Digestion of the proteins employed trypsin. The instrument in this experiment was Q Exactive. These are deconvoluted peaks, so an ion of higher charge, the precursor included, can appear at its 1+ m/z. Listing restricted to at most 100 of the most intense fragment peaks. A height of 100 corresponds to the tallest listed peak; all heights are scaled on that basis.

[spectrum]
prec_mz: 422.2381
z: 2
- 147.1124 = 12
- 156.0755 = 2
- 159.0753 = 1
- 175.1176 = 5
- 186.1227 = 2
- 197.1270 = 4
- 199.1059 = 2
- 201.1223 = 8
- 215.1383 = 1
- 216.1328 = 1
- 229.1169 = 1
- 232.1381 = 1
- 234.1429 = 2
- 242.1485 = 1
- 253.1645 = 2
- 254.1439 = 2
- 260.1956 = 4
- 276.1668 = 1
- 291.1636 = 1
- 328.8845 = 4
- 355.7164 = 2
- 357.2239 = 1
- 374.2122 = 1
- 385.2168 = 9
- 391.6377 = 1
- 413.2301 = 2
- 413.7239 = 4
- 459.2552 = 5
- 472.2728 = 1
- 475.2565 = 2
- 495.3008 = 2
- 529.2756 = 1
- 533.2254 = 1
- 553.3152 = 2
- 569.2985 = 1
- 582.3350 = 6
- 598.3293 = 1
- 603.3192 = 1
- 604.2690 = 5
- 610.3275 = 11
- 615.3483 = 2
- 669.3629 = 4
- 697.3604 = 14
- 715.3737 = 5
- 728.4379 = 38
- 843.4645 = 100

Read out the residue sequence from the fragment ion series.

The precursor's neutral mass is 842.462 Da, given m/z 422.2381 and charge 2+.

The y series goes from the C-terminus, and its starting value is water plus a proton (19.018):
y1 147.1124: +128.0946 = K
y2 234.1429: +87.0305 = S
y3 291.1636: +57.0207 = G
y5 459.2552: +168.0916 = a mass that would fit A + P
y6 615.3483: +156.0931 = R
y7 728.4379: +113.0896 = L/I
Interval from the last y ion to the full peptide (MH+): 115.03 = D

For the b series, read from the N-terminus and start from a proton (1.007):
b2 229.1169: +228.1096 = a mass that would fit D + L/I, or E + V, or M + P
b3 385.2168: +156.0999 = R
b5 553.3152: +168.0984 = a mass that would fit A + P
b6 610.3275: +57.0123 = G
b7 697.3604: +87.0329 = S
Interval from the last b ion to the full peptide (MH+ less H2O): 128.10 = K

Reading, N- to C-terminus: DLR{168.0984}GSK (unresolved stretches are given as masses). Mass does not tell L from I, so L stands for either.

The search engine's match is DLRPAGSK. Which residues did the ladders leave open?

The gap of 168.0984 is PA, calculated 168.090.
Total: 842.461 Da calculated, 842.462 Da from the precursor.

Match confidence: 99%
Peak assignments:
mz,ion
843.4645,prec
728.4379,y7
697.3604,b7
147.1124,y1
610.3275,b6
385.2168,b3
201.1223,a2
582.3350,a6
459.2552,y5
413.7239,prec-NH3(2+)
669.3629,a7
234.1429,y2
553.3152,b5
615.3483,y6
413.2301,prec-H2O(2+)
355.7164,y7-H2O(2+)
291.1636,y3
216.1328,y2-H2O
357.2239,a3
598.3293,y6-NH3
229.1169,b2